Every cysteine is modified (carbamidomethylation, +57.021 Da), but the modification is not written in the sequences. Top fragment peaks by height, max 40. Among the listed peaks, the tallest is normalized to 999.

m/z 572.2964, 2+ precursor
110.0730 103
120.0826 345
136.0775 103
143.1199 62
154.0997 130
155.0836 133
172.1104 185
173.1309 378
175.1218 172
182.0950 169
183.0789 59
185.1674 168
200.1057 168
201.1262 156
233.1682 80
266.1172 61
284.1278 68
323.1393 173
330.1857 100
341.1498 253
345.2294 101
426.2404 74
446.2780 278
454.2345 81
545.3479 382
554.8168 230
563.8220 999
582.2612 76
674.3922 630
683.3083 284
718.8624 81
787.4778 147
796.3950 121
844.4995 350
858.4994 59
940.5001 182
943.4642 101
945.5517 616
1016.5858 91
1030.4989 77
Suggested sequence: LSFITYEDR
Match probability: 99%
Mods: none | Molecular formula: C52H78N12O17 | Calculated monoisotopic mass: 1142.5608 Da | Precursor error: +15.3 ppm | Bond coverage: 6 of 8 | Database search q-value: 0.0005 | Observed mass: 1142.578 Da | Order not shown by the fragments: Y6-D8
Assignments: F immonium 120.0826, Y immonium 136.0775, a2 173.1309, y1 175.1218, b2 201.1262, b3-H2O 330.1857, y4 582.2612, y5 683.3083, y6 796.3950, y7 943.4642, y8 1030.4989

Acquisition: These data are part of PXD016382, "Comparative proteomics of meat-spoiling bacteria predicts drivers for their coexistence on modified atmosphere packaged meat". Experimental condition: material: bacterial cells; medium: meat simulation medium; time: exponential growth phase. Protease: trypsin. Fragment spectra were generated by HCD and measured on Q Exactive HF-X.